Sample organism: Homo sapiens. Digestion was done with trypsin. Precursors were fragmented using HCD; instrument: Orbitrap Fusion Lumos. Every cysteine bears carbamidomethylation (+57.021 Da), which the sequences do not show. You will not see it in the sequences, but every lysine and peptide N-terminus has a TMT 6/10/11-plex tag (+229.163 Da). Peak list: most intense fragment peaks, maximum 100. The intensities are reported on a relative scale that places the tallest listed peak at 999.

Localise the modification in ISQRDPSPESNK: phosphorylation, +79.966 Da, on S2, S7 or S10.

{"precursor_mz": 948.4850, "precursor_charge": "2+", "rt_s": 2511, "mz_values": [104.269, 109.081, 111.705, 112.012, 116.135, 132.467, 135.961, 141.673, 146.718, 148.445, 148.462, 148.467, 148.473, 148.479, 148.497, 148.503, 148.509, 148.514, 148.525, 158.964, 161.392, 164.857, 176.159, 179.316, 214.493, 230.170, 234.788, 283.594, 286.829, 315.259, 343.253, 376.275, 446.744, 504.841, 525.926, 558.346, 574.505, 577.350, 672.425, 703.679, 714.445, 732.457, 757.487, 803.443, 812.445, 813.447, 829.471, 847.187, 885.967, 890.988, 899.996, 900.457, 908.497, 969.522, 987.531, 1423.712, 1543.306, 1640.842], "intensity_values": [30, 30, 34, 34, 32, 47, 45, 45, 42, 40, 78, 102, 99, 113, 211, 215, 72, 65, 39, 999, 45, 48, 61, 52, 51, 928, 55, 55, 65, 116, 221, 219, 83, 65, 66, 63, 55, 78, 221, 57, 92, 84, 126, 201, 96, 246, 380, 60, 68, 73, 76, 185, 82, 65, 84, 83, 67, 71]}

Agreement with y3+ at 577.350 and y5+ at 803.443 is found for S7 but not for S10. b3+ at 558.346, b4+ at 714.445 and b5+ at 829.471: consistent with S7, not with S2. The site is S7: ISQRDPS[Phospho]PESNK.

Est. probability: 0.99
Explained peaks:
- 230.170: cleaved tag
- 829.471: b5+
- 343.253: b1+
- 376.275: y1+
- 803.443: y5+
- 315.259: a1+
- 812.445: b5-NH3+
- 714.445: b4+
- 577.350: y3+
- 969.522: y7-H3PO4+
- 558.346: b3+